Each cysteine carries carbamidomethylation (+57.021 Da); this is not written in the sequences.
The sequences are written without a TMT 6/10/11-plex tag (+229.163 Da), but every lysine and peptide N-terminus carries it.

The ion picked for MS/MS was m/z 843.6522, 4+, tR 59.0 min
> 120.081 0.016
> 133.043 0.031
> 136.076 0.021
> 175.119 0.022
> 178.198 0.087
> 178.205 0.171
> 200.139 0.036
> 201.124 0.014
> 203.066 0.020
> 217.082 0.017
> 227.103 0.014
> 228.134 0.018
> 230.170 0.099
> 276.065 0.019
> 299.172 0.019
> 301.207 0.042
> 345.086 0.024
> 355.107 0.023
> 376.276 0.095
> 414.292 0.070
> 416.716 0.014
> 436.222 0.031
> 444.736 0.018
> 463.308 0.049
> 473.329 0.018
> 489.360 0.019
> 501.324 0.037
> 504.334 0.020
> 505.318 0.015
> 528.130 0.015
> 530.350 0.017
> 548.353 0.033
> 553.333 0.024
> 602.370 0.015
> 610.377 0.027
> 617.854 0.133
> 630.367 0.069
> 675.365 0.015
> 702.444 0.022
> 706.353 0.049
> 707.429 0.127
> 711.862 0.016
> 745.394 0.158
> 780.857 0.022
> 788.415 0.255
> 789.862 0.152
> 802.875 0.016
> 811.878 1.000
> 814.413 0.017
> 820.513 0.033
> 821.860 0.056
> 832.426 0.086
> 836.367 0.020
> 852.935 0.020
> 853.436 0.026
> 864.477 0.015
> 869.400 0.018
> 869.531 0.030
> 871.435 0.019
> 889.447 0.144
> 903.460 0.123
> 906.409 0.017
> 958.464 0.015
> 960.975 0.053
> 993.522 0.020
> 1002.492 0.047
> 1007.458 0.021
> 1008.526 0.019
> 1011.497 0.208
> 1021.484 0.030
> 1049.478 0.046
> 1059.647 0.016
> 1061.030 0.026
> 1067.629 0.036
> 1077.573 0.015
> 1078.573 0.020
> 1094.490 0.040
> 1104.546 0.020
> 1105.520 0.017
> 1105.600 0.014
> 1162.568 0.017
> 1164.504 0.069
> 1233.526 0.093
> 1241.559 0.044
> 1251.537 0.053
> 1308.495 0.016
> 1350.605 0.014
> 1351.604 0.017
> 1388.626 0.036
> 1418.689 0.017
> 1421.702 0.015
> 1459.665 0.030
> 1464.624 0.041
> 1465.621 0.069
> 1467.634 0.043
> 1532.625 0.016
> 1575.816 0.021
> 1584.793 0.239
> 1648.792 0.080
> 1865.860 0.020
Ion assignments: y_1 +K = 376.276, y_2 +S = 463.308, y_3 +F = 610.377, y_4 +P = 707.429, y_5 +L = 820.513, y_7^2 +RE = 553.333, y_8^2 +E = 617.854, y_9^2 +D = 675.365, y_11 +PE = 1575.816, y_11^2 = 788.415, y_12^2 +E = 852.935, y_13^2 +T = 903.460, y_14^2 +D = 960.975, y_15^2 +T = 1011.497, y_16^2 +V = 1061.030, y_17^2 +S = 1104.546, b_1 +A = 301.207, b_2 +I = 414.292, b_3 +S = 501.324, b_4 +E = 630.367, b_5 +D = 745.394, b_6 +S = 832.426, b_7 +G = 889.447, b_8 +C = 1049.478, b_9 +D = 1164.504, b_10 +S = 1251.537, b_11 +V = 1350.605, y_15-H2O^2 = 1002.492, b_6-H2O = 814.413, b_7-H2O = 871.435, b_10-H2O = 1233.526, a_3 = 473.329, a_4 = 602.370, a_8 = 1021.484, int. IS = 201.124, int. DS = 203.066, int. SE = 217.082, int. EP = 227.103, int. CD = 276.065, imm. F = 120.081, imm. C(cam) = 133.043, cleaved tag = 230.170, y_12^2 isotope = 853.436, b_11 isotope = 1351.604
Best candidate: AISEDSGCDSVTDTEPEDERELPFSK (99%)
Modifications: only the fixed ones; Theoretical neutral mass: 3370.5764 Da; Precursor error: +1.0 ppm; Bond coverage: 23 of 25; Protein match: Phosphoinositide 3-kinase adapter protein 1 (Pik3ap1, Q9EQ32); Residues the ladder does not order: P16-E17, R20-E21

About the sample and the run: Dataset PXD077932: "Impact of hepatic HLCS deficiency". Species: Mus musculus. Experimental condition: run type: fraction series; material: liver; genotype: Hlcs floxed; time: 24 h fasted; tmt mix: eGFP-injected control and iCre-injected Hlcs liver knockout; fraction: 20. The peptides result from digestion with trypsin. Precursors were fragmented using HCD; instrument: Orbitrap Fusion Lumos.